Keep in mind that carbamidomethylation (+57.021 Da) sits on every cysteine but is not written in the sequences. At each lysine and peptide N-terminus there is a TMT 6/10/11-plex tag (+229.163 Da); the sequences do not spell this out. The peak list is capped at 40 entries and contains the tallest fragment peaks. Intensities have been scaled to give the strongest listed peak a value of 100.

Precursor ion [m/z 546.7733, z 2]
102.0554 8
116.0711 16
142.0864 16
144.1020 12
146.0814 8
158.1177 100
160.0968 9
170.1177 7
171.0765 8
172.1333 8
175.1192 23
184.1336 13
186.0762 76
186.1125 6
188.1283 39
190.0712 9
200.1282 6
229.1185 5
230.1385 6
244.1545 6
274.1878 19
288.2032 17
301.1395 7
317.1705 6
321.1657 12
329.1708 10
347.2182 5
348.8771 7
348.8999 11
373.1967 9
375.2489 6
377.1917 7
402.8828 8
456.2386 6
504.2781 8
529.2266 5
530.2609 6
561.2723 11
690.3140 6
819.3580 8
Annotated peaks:
175.1192: y1
274.1878: y2
561.2723: b3
690.3140: b4
819.3580: b5
102.0554: imm. E
Candidate sequences:
- DTDEEVR (prob. 90%)
Modifications: only the fixed ones
Elemental formula: C41[13C]4H74N11[15N]O19
Mass error: +2.1 ppm
Backbone bonds with an ion: 4 of 6
Protein match: Ryanodine receptor 1 (Ryr1, E9PZQ0)
Residues: 3545-3551
Protein's organism: Mus musculus
Observed mass: 1091.532 Da

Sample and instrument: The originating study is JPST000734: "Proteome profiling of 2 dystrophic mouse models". The sample was sourced from Mus musculus. Protease: trypsin. The spectra come from Q Exactive, and fragmentation was by HCD.